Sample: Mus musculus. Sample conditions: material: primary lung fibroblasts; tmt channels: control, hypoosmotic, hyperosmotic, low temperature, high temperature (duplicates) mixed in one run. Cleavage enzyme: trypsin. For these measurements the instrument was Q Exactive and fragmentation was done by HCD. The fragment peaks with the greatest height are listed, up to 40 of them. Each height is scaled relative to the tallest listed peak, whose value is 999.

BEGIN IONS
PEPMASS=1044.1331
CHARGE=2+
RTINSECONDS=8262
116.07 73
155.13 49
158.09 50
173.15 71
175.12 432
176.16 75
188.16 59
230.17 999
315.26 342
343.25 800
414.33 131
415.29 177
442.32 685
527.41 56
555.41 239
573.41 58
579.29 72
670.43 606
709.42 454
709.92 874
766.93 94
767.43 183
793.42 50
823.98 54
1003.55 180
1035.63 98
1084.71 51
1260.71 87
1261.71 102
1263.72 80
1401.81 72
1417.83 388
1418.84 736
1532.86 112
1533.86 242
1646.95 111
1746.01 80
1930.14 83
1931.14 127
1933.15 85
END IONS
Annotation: 158.09 y1-NH3+; 175.12 y1+; 230.17 whole tag; 315.26 a1+; 343.25 b1+; 414.33 a2+; 415.29 GK(+229.16) internal; 442.32 b2+; 527.41 a3+; 555.41 b3+; 579.29 y4+; 670.43 b4+; 709.42 y10++; 766.93 y11++; 793.42 y6+; 1003.55 y8+; 1084.71 b6+; 1417.83 y10+; 1532.86 y11+
Best hit: (+229.16)-LVIN(+0.98)GK(+229.16)PITIFQER [near certain]
Modified residues: a TMT 6/10/11-plex tag on the N-terminus, deamidation on N4 and a TMT 6/10/11-plex tag on K6
Theoretical neutral mass: 2086.2556 Da
Share of listed intensity explained: 64%
Bonds covered: 8 of 13
Observed mass: 2086.252 Da
Residues whose order the peaks leave open: G5-K6, P7-I8, T9-I10, F11-E13